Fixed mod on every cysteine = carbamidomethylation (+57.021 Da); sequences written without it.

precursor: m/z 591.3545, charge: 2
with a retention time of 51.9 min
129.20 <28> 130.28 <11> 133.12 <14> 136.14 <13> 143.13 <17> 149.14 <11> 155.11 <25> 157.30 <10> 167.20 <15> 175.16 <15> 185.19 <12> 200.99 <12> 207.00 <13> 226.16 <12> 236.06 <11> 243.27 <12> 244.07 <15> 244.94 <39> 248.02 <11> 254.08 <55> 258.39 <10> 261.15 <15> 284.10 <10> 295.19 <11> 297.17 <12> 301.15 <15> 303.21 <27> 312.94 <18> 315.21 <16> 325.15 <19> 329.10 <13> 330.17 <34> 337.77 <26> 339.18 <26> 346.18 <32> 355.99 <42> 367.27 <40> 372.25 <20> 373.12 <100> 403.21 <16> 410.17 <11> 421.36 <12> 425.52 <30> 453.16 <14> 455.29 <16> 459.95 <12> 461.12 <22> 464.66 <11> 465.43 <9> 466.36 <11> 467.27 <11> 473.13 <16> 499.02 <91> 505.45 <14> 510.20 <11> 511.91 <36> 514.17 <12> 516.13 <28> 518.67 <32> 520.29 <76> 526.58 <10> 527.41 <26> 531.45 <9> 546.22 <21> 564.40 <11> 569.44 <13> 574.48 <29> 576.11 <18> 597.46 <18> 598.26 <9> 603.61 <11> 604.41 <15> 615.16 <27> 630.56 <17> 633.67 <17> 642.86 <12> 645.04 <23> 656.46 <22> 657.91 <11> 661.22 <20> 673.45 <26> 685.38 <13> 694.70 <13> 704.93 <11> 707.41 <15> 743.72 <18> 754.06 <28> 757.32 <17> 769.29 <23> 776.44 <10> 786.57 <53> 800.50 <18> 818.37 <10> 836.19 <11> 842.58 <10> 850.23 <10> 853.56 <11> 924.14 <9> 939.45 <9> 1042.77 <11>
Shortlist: {"AAPGVLVIDK(carb)R": "90%"}
Calculated monoisotopic mass: 1180.6928 Da
Precursor mass error: +1.4 ppm
Intensity explained: 14%
Bond coverage: 8 of 10
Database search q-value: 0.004
Stretches of unproven order: P3-G4
Fragment ions: b2 143.13, y1 175.16, b4 297.17, y2 346.18, y3 461.12, y9++ 520.29, y4 574.48, y5 673.45, y6 786.57

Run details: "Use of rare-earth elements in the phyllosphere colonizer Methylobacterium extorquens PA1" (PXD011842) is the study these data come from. The sample originates from Methylorubrum extorquens PA1. The sample: strain: PA1; material: bacterial cells. Peptides were produced with trypsin as the protease. The peptide ions were fragmented by HCD; the mass spectrometer was Orbitrap Fusion. Fragment masses are of low resolution, good to about 0.5 m/z.